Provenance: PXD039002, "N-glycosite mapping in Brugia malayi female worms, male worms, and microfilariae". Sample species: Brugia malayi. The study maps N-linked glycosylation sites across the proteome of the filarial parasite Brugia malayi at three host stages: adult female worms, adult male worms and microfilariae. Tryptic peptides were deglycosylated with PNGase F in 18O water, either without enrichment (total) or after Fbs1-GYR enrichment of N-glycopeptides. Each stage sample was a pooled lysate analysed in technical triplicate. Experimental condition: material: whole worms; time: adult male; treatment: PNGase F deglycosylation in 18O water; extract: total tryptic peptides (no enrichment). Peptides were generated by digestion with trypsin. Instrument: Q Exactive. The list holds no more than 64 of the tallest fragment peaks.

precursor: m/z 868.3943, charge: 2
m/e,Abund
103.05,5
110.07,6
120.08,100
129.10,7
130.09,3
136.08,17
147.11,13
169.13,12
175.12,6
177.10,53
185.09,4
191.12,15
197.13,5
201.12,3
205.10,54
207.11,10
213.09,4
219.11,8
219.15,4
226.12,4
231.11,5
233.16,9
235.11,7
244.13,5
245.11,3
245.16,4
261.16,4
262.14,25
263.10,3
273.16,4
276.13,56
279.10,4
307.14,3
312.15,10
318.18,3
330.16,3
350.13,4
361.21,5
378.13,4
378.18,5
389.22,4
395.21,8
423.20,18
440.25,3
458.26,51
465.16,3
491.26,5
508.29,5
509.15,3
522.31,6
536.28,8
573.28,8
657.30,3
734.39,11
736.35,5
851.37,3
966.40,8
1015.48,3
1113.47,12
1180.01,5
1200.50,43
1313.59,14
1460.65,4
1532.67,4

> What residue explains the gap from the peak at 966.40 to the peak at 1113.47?
Gap: 147.07 | Match: phenylalanine (F) | Residue mass: 147.07

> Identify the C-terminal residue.
K = lysine.

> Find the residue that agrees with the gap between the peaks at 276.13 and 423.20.
Delta = 147.07; match: phenylalanine (F) (residue mass 147.07).

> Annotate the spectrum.
147.11  y1 +K
262.14  y2 +D
361.21  y3 +V
458.26  y4 +P
573.28  y5 +D
736.35  y6 +Y
851.37  y7 +D
966.40  y8 +D
1113.47  y9 +F
1200.50  y10 +S
1313.59  y11 +I
657.30  y11²⁺
1460.65  y12 +F
205.10  b2 +GF
276.13  b3 +A
423.20  b4 +F
536.28  b5 +I
129.10  y1-H2O
130.09  y1-NH3
244.13  y2-H2O
245.11  y2-NH3
440.25  y4-H2O
177.10  a2
395.21  a4
508.29  a5
169.13  int. PV-CO
185.09  int. DP-CO
191.12  int. FA-CO
197.13  int. PV
201.12  int. IS
207.11  int. SF-CO
213.09  int. DP
219.11  int. FA
233.16  int. FI-CO
235.11  int. SF
261.16  int. FI
263.10  int. FD
279.10  int. DY
312.15  int. DPV
350.13  int. SFD
378.13  int. FDD
465.16  int. SFDD
509.15  int. DDYD
120.08  Imm-F
136.08  Imm-Y

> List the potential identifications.
GFAFISFDDYDPVDK
How sure: firm